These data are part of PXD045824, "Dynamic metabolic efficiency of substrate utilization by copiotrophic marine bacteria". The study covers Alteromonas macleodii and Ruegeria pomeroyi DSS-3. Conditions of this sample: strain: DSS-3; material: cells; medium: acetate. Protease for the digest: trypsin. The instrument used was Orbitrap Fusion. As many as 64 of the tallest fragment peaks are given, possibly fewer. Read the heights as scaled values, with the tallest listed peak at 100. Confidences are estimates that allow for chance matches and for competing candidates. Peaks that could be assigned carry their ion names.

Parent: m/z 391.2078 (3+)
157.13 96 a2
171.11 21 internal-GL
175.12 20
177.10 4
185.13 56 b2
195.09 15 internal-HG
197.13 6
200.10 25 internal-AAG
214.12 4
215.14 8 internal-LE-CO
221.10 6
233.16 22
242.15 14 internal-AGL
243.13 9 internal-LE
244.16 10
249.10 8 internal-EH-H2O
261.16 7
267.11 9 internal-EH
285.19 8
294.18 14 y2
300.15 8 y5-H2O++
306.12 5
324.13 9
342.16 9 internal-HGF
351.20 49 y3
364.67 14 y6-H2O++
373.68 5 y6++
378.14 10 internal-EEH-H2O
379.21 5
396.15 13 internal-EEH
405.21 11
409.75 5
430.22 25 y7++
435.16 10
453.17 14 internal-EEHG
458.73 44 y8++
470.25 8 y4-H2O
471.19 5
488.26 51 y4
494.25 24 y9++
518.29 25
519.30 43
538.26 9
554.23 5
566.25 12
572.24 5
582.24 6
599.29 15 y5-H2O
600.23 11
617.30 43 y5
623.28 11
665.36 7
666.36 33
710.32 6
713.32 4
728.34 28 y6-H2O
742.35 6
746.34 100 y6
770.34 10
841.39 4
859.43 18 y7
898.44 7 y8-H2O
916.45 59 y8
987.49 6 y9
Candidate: LAAGLEEHGFK (prob. 99%)
Mods: none
Molecular formula: C53H82N14O16
Monoisotopic mass: 1170.6033 Da
Mass error: -1.5 ppm
Matched intensity: 71%
Bonds covered: 8 of 10
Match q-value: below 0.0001
Protein match: Glycine dehydrogenase (decarboxylating) (gcvP, Q5LLG8)
Taxon: Ruegeria pomeroyi